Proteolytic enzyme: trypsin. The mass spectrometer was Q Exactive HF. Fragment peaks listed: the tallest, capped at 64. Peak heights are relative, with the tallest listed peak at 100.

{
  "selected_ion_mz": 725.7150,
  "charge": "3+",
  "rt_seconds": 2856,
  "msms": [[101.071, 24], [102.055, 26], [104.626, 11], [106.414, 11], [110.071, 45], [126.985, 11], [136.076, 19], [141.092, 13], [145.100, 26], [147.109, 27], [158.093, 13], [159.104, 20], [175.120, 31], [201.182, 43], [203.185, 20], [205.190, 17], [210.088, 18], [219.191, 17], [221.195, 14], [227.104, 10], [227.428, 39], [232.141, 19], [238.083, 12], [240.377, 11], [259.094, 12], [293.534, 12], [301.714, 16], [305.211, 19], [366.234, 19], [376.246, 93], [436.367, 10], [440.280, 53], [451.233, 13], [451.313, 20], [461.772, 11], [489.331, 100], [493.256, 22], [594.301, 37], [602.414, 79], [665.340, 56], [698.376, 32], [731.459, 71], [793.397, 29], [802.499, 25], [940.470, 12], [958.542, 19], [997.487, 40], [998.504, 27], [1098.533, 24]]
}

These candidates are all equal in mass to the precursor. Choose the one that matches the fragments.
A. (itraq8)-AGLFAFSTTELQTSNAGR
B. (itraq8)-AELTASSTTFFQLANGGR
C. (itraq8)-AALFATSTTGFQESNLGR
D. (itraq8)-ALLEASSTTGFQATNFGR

D fits best. The b and y ions that match come to 3 for A, 3 for B, 3 for C and 14 for D.

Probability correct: 99%
Fragment annotation: {"imm(Q)": 101.071, "imm(E)": 102.055, "y1-17": 158.093, "y1": 175.120, "y2": 232.141, "cleaved tag": 305.211, "b1": 376.246, "b2": 489.331, "y4": 493.256, "y5": 594.301, "b3": 602.414, "y6": 665.340, "b4": 731.459, "y7": 793.397, "b5": 802.499, "y8": 940.470, "b7-18": 958.542, "y9": 997.487, "y10": 1098.533}